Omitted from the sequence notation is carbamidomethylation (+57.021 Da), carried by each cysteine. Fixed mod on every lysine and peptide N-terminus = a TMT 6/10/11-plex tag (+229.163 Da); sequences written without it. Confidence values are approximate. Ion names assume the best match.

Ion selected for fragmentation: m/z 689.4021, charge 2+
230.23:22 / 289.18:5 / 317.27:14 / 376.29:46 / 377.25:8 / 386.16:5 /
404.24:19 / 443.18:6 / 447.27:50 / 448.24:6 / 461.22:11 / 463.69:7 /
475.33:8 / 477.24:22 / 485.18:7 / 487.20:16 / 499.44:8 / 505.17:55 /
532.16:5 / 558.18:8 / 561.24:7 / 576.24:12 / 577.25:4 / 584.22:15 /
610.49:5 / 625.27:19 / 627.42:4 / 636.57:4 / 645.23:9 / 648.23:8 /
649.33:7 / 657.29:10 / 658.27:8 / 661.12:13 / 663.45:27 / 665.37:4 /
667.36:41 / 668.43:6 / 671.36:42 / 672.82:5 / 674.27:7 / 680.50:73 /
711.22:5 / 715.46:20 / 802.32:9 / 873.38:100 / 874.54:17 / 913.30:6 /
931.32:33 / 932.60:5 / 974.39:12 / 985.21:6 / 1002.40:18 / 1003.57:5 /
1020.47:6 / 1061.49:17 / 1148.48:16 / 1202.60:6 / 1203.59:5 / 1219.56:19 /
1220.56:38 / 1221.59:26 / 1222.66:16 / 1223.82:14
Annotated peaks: [(289.18, "a1"), (317.27, "b1"), (376.29, "y1"), (377.25, "y1 M+1"), (386.16, "b2-H2O"), (404.24, "b2"), (447.27, "y2"), (448.24, "y2 M+1"), (477.24, "a3"), (487.20, "b3-H2O"), (505.17, "b3"), (558.18, "y3-H2O"), (576.24, "y3"), (577.25, "y3 M+1"), (584.22, "b4-H2O"), (645.23, "y4-H2O"), (663.45, "y4"), (680.50, "precursor-H2O²⁺"), (715.46, "b5"), (802.32, "b6"), (873.38, "y6"), (874.54, "y6 M+1"), (913.30, "b7-H2O"), (931.32, "b7"), (974.39, "y7"), (1002.40, "b8"), (1003.57, "b8 M+1"), (1061.49, "y8")]
Candidate: SSTPLSEAK 0.99
Modified residues: only the fixed ones
Calculated monoisotopic mass: 1376.7917 Da
Intensity explained: 60%
Backbone bonds with an ion: 7 of 8
Protein: Microtubule-associated protein 1B (MAP1B, P46821)
Organism: Homo sapiens

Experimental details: The biological material was derived from Homo sapiens. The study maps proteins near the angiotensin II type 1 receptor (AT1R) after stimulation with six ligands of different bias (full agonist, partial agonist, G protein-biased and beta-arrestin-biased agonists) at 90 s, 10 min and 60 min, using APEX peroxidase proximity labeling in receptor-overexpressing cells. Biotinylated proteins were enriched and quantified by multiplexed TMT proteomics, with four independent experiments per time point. Sample details: material: cells (streptavidin-enriched proximity-labeled proteins); genotype: doxycycline-inducible AT1R-APEX overexpression; extract: biotin-streptavidin enrichment; method: TMT multiplexed labeling, Orbitrap. The peptides result from digestion with trypsin. Ions fragmented via CID. Low-resolution MS/MS; allow 0.5 m/z on fragment masses.